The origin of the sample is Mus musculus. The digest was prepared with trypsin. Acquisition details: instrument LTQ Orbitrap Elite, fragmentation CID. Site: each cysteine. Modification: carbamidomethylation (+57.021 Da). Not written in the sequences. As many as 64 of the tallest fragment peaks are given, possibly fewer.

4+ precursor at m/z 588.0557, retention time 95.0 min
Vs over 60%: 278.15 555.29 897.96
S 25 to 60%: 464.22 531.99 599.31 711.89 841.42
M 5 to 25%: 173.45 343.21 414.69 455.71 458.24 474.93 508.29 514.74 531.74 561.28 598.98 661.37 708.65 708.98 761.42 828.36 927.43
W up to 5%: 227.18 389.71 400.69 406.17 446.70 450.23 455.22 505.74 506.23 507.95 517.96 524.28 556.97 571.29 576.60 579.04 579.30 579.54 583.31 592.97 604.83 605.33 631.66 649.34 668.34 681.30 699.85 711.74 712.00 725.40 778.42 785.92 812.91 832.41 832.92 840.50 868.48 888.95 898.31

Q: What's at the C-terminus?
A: Arginine, symbol R.

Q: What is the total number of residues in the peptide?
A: Its length is 21 residues.

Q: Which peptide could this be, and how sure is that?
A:
1) VHNTNDFVTLRTPEGLPDAPR, very strong

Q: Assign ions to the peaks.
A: 278.15 [y5(2+)], 343.21 [y3], 406.17 [b7-NH3(2+)], 414.69 [b7(2+)], 455.22 [b8-H2O(2+)], 455.71 [b8-NH3(2+)], 458.24 [y4], 464.22 [b8(2+)], 474.93 [y13(3+)], 505.74 [b9-H2O(2+)], 506.23 [b9-NH3(2+)], 507.95 [y14(3+)], 508.29 [y14(3+) 13C], 514.74 [b9(2+)], 555.29 [y5], 561.28 [b15(3+)], 571.29 [b10(2+)], 598.98 [b16(3+)], 599.31 [b16(3+) 13C], 604.83 [y11(2+)], 605.33 [y11(2+) 13C], 649.34 [b11(2+)], 661.37 [y12(2+)], 681.30 [b6], 699.85 [b12(2+)], 711.89 [y13(2+)], 725.40 [y7], 761.42 [y14(2+)], 812.91 [b14(2+)], 828.36 [b7], 832.41 [b15-H2O(2+)], 832.92 [b15-H2O(2+) 13C], 841.42 [b15(2+)], 888.95 [b16-H2O(2+)], 897.96 [b16(2+)], 927.43 [b8]

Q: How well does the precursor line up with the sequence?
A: Calculated m/z: 588.0541; error: +2.7 ppm.

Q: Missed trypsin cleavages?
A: 1, on the C-terminal side of R11.

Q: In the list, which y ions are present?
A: y3, y4, y5, y7, y11, y12, y13 and y14.